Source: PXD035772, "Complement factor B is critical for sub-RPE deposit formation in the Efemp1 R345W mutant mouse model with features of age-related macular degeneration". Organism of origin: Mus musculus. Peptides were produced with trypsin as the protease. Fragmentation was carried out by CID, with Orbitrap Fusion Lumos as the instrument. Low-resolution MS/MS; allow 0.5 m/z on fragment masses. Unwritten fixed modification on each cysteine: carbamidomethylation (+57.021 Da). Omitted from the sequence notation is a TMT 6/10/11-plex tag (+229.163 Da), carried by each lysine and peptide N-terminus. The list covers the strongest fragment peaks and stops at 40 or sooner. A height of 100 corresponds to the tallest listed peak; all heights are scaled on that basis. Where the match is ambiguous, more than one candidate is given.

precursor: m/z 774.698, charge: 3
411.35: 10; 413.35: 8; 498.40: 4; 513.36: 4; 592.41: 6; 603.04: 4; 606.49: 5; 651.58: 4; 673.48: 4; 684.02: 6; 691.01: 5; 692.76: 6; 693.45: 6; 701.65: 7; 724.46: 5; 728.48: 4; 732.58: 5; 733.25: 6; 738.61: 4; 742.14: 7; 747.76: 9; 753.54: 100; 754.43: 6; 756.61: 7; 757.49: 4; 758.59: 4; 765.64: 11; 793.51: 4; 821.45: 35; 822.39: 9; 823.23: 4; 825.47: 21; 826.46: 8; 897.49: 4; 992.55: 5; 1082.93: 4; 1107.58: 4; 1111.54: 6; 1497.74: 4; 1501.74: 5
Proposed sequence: NTFW(kyn)DVDGSM(ox)VPPEWHR, long shot, 35%
Neutral mass: 2321.072 Da
Peak assignments: {"411.35": "y6(2+)", "498.40": "y3", "592.41": "b3", "606.49": "y10(2+)", "724.46": "y5", "821.45": "y6", "822.39": "y6 M+1", "897.49": "b5", "1111.54": "b7", "1501.74": "b11"}